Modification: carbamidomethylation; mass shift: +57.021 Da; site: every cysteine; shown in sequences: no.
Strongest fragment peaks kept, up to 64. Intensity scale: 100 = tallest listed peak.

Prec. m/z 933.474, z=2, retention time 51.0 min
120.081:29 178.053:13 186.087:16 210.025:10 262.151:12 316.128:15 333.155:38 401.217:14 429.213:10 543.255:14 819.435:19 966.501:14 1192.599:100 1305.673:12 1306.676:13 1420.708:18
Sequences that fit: {"QGFIDLPEFPFALESR": "firm"}
Elemental formula: C88H128N20O25
Monoisotopic mass: 1864.9359 Da
Explained intensity: 89%
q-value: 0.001
Assignments:
120.081 29 imm. F
178.053 13 n/a
186.087 16 b2
210.025 10 n/a
262.151 12 y2
316.128 15 b3-NH3
333.155 38 b3
401.217 14 n/a
429.213 10 b4-NH3
543.255 14 b5-H2O
819.435 19 y7
966.501 14 y8
1192.599 100 y10
1305.673 12 y11
1306.676 13 y11 isotope
1420.708 18 y12

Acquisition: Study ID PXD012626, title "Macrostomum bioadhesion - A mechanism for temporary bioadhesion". The sample was prepared from Macrostomum lignano. Sample conditions: strain: DV1; material: adhesive footprints. Protease for the digest: trypsin. Instrument: Q Exactive; fragmentation: HCD.